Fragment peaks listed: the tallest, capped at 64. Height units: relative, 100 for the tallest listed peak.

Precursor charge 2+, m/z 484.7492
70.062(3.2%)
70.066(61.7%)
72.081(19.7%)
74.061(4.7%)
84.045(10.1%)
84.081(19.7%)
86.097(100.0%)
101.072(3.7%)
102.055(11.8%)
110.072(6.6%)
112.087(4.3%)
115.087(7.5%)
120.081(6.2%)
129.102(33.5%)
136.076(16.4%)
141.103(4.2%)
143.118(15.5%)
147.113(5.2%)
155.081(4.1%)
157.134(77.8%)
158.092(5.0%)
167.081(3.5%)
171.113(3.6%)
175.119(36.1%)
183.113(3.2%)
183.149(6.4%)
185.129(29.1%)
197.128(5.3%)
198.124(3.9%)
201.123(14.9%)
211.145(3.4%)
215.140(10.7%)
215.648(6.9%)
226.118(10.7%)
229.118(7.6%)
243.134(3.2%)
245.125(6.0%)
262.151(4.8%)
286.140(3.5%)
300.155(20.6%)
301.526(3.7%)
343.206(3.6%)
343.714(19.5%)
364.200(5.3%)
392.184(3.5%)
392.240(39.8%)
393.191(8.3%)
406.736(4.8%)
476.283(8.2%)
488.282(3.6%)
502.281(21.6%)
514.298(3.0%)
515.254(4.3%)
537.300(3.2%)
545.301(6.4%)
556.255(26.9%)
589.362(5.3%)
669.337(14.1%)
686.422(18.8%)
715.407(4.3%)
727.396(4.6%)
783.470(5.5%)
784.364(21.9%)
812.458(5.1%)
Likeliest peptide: ALDLYMSR
P(correct): 50%
Other possibilities: ALDIYMSR 50%
Ions assigned for the first candidate:
- 86.10: imm(L/I)
- 112.09: imm(R-NH3)
- 136.08: imm(Y)
- 157.13: a2
- 158.09: y1-NH3
- 175.12: y1
- 185.13: b2
- 201.12: LD-CO internal
- 229.12: LD internal
- 245.13: y2-NH3
- 262.15: y2
- 300.16: b3
- 392.18: DLY internal
- 393.19: y3
- 556.26: y4
- 669.34: y5
- 784.36: y6

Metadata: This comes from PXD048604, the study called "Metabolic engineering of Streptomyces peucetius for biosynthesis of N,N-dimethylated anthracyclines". This one is from Streptomyces peucetius subsp. caesius. Proteins were digested with trypsin. Instrument: Q Exactive HF; fragmentation: HCD.